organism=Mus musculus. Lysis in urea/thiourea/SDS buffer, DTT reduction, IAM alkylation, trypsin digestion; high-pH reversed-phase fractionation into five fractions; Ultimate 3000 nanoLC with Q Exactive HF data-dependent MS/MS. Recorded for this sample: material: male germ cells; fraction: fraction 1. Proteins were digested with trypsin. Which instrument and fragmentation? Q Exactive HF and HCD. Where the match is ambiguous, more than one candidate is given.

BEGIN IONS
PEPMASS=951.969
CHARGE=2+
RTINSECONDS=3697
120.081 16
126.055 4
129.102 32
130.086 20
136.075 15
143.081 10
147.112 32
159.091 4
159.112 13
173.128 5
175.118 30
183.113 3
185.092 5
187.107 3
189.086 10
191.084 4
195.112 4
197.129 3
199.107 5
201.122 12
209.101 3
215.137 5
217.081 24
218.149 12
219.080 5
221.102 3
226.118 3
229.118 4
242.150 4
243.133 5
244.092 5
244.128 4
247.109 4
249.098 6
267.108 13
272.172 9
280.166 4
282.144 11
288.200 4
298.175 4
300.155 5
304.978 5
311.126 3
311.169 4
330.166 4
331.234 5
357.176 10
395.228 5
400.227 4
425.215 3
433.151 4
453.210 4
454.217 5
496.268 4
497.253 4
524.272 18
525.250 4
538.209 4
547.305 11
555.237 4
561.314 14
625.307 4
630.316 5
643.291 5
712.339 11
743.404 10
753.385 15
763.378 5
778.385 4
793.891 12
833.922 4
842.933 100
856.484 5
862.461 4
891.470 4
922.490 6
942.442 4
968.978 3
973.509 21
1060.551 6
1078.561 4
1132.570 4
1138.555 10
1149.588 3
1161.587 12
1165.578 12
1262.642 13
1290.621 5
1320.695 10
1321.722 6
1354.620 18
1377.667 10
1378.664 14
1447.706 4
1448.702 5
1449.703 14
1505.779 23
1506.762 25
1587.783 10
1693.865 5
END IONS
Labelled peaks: {"147.112": "y1 +K", "218.149": "y2 +A", "331.234": "y3 +L", "547.305": "y5 +TD", "763.378": "y7 +TD", "973.509": "y9 +PI", "1060.551": "y10 +S", "1161.587": "y11 +T", "1290.621": "y12 +E", "1587.783": "y15 +PSL", "842.933": "y16++ +P", "219.080": "b2 +SM", "129.102": "y1-H2O", "130.086": "y1-NH3", "201.122": "y2-NH3", "833.922": "y16-H2O++", "191.084": "a2", "280.166": "PSL-H2O internal", "282.144": "PPS internal", "298.175": "PSL internal", "300.155": "DLA internal", "330.166": "SLE internal", "395.228": "PPSL internal", "433.151": "TDTD internal", "524.272": "PPSLE internal", "643.291": "PITDTD internal"}
Leading candidate: SMPPSLETSPITDTDLAK
Est. probability: 98%
Modified residues: none
Matched intensity: 39%
Bonds covered: 11 of 17
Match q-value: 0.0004
Protein match: E3 ubiquitin-protein ligase MYCBP2 (Mycbp2, Q7TPH6)
Location: 3524-3541
Observed mass: 1901.923 Da